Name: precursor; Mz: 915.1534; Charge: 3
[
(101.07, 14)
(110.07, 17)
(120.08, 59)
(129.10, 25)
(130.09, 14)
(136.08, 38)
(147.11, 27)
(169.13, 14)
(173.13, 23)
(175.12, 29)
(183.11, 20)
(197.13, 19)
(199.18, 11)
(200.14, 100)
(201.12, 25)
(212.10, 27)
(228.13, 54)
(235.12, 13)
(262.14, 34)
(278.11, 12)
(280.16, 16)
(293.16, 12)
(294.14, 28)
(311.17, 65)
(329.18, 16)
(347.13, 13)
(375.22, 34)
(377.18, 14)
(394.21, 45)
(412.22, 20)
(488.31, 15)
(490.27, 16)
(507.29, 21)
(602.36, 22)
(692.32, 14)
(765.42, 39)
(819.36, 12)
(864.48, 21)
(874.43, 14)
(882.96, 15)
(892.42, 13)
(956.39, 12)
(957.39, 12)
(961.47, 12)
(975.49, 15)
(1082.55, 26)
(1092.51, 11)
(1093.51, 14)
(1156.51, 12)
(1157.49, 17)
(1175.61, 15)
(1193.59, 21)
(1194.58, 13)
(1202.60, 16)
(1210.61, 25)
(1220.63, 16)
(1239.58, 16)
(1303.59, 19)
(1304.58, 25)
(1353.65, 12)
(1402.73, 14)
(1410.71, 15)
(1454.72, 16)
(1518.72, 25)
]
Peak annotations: [(147.11, "y1"), (262.14, "y2"), (375.22, "y3"), (488.31, "y4"), (602.36, "y5"), (765.42, "y6"), (864.48, "y7"), (1082.55, "y8"), (1210.61, "y9"), (1410.71, "y11"), (228.13, "b2"), (329.18, "b3"), (1220.63, "b11"), (129.10, "y1-H2O"), (130.09, "y1-NH3"), (1193.59, "y9-NH3"), (311.17, "b3-H2O"), (1202.60, "b11-H2O"), (1402.73, "b13-H2O"), (200.14, "a2"), (173.13, "internal SL-CO"), (183.11, "internal SL-H2O"), (201.12, "internal SL"), (235.12, "internal PH"), (278.11, "internal YN"), (347.13, "internal QW[+31.9898]"), (377.18, "internal VYN"), (490.27, "internal VYNI"), (101.07, "imm Q"), (110.07, "imm H"), (136.08, "imm Y")]
Suggested sequence: NITLPHLESQSLSIQW[+31.9898]VYNILDK - strong, 90%
Modifications: dioxidation on W16
Formula: C124H195N31O39
Calculated mass: 2742.4228 Da
Mass error: +5.7 ppm
Explained intensity: 57%
Species: Homo sapiens
Stretches of unproven order: N1-I2, L4-S11, S13-I14

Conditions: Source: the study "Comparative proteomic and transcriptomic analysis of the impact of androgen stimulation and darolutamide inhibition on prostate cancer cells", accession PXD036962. Organism: Homo sapiens. Experimental condition: strain: VCaP; material: prostate cancer cell line. enzyme=trypsin. MS/MS on Q Exactive Plus, fragmentation by HCD.